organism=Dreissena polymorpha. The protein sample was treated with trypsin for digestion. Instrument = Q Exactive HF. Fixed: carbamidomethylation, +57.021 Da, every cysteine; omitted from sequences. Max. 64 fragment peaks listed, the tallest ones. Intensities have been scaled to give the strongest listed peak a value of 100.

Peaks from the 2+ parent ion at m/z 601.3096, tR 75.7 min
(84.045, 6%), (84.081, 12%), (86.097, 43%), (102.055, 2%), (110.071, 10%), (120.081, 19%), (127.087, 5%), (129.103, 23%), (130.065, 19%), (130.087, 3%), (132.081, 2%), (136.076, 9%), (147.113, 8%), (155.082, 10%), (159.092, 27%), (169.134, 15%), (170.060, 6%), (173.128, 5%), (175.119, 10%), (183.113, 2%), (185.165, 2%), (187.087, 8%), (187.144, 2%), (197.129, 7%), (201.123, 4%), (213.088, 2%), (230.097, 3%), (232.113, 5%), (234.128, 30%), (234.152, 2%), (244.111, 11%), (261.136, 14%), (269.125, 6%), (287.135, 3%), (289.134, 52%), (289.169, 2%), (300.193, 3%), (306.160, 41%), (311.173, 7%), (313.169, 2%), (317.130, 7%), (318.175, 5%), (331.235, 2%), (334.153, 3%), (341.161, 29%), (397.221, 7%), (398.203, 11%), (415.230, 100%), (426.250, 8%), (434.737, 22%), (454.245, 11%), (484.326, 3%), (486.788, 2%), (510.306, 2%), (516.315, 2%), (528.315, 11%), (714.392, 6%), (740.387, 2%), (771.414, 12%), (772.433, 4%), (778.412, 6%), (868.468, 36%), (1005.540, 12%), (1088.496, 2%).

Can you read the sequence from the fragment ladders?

Precursor (2+) at m/z 601.3096: neutral mass 1200.605 Da.

y ladder as read from the C-terminus, with water plus a proton (19.018) as the base:
y1 147.113: +128.095 = K
y3 318.175: +171.062 = a gap (could be G + N, in either order)
y4 415.230: +97.055 = P
y5 528.315: +113.085 = L/I
y6 714.392: +186.077 = W
y7 771.414: +57.022 = G
y8 868.468: +97.054 = P
Delta (MH+ - last y): 333.14 = a gap (could be F + W, in either order)

Reading, N- to C-terminus: [gap 333.14]PGWLP[gap 171.062]K (unresolved stretches are given as masses). Any L could be I.

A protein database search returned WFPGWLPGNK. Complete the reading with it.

WF weighs 333.148, for the gap of 333.14.
GN weighs 171.064, for the gap of 171.062.
Whole peptide: calculated 1200.608 Da, measured 1200.605.

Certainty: firm, 99%
Fragment assignments:
  84.081 immonium K-NH3
  86.097 immonium L/I
  120.081 immonium F
  127.087 internal PG-CO
  129.103 y1-H2O
  130.087 y1-NH3
  147.113 y1
  155.082 internal PG
  159.092 immonium W
  269.125 internal PGN
  306.160 a2
  318.175 y3
  334.153 b2
  341.161 internal PGW
  397.221 y4-H2O
  398.203 y4-NH3
  415.230 y4
  434.737 y8^2+
  454.245 internal PGWL
  528.315 y5
  714.392 y6
  771.414 y7
  868.468 y8